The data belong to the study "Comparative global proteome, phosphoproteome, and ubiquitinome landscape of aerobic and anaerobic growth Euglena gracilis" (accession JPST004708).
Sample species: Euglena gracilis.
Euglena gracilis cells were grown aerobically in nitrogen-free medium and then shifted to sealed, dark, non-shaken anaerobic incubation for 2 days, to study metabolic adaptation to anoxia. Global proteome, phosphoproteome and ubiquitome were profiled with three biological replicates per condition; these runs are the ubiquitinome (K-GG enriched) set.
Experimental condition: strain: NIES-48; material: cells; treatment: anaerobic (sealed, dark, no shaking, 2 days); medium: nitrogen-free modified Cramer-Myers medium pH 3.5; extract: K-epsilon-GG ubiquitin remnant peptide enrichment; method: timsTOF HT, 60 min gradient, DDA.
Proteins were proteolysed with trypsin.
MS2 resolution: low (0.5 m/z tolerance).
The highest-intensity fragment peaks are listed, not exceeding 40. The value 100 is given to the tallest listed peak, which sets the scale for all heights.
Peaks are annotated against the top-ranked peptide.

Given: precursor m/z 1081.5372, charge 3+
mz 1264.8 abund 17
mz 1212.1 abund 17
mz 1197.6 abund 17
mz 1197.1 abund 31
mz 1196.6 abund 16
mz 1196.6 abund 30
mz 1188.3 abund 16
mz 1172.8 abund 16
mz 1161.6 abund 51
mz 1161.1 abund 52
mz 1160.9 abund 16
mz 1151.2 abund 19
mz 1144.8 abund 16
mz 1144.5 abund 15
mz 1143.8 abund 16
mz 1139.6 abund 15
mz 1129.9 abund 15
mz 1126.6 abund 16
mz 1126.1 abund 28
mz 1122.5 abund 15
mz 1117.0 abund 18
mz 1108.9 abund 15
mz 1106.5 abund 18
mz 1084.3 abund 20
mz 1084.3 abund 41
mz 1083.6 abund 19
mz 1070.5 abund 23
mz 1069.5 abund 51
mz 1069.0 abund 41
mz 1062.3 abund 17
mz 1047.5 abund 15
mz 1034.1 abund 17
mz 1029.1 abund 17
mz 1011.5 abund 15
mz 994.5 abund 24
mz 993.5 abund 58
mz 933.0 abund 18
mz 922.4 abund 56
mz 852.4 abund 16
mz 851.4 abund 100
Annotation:
851.4 → y6
922.4 → y7
993.5 → y8
1106.5 → y9
1069.5 → b21++
1161.1 → b23++
1197.1 → b24++
852.4 → y6 isotope
994.5 → y8 isotope
Putative peptide: GAWFEAGDSVDGLKLGFIAMAIAAPTEYWR
Match confidence: 60%
Close rivals: other 40%
Precursor neutral mass: 3241.590 Da